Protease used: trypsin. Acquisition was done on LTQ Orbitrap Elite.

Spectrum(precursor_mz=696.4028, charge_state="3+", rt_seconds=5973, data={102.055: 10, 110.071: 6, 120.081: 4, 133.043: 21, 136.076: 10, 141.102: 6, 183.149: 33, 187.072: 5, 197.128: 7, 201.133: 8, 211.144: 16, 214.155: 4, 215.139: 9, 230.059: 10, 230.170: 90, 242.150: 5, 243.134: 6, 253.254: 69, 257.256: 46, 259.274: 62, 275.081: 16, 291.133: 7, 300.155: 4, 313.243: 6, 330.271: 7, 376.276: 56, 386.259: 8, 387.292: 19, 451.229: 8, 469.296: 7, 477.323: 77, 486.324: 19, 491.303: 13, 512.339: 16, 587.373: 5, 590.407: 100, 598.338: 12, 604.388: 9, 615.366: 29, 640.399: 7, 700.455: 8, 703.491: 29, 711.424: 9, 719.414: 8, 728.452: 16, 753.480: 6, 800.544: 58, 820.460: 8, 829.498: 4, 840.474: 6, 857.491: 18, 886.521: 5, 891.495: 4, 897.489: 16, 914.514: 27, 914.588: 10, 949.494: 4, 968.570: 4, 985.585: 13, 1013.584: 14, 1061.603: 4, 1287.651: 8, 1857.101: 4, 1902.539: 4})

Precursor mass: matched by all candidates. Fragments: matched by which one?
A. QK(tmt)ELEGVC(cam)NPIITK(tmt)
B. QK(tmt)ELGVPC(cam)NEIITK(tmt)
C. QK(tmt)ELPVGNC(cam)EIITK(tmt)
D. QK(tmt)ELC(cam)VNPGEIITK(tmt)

Option A. Match counts for b and y ions: 13 for A, 8 for B, 8 for C and 7 for D.

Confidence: 0.99
Fragment assignments:
590.407: y3
230.170: whole tag
477.323: y2
800.544: y5
376.276: y1
183.149: internal PI-CO
703.491: y4
615.366: b3
914.514: b6
133.043: immonium C(cam)
486.324: b2
857.491: b5
728.452: b4
211.144: internal PI
275.081: internal C(cam)N
897.489: b6-NH3
1013.584: b7
985.585: a7
598.338: b3-NH3
102.055: immonium E
914.588: y6
215.139: internal IT
711.424: b4-NH3
700.455: a4
1287.651: b9
469.296: b2-NH3
197.128: internal IT-H2O
243.134: internal EL
840.474: b5-NH3
187.072: internal EG
587.373: a3
886.521: a6
300.155: internal LEG
829.498: a5